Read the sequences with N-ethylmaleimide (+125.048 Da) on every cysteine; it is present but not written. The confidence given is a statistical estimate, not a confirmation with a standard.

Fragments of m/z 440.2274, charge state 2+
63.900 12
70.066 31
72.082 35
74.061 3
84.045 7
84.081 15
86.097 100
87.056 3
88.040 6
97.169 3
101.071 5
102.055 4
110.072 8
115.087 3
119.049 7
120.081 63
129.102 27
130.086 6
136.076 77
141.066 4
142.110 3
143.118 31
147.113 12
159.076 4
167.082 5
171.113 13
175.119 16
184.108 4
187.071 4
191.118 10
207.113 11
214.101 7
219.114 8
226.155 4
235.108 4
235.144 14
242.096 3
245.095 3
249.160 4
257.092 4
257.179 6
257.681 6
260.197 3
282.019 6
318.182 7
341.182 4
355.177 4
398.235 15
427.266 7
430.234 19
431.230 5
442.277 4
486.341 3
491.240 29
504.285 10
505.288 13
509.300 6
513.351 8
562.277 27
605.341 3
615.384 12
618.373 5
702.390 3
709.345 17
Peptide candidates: {"GLFAGMQR": "highly likely, 95%"}
Modifications: none
Intensity explained: 39%
Protein: Ubiquitin conjugation factor E4 B (Ube4B, Q9VK44)
Location: 445-452
Precursor neutral mass: 878.440 Da
Order taken from the database: G1-L2, G5-Q7
Assignments:
84.045: immonium Q-NH3
86.097: immonium L/I
101.071: immonium Q
120.081: immonium F
143.118: a2
171.113: b2
175.119: y1
318.182: b3
355.177: y6++
491.240: y4
562.277: y5
709.345: y6

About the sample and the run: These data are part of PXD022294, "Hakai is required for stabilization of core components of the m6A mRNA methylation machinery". The sample was sourced from Drosophila melanogaster. Sample details: strain: S2R+; material: cells; genotype: control knockdown (lacZ dsRNA). The proteins had been digested by trypsin. Spectra from Q Exactive Plus, fragmentation method HCD.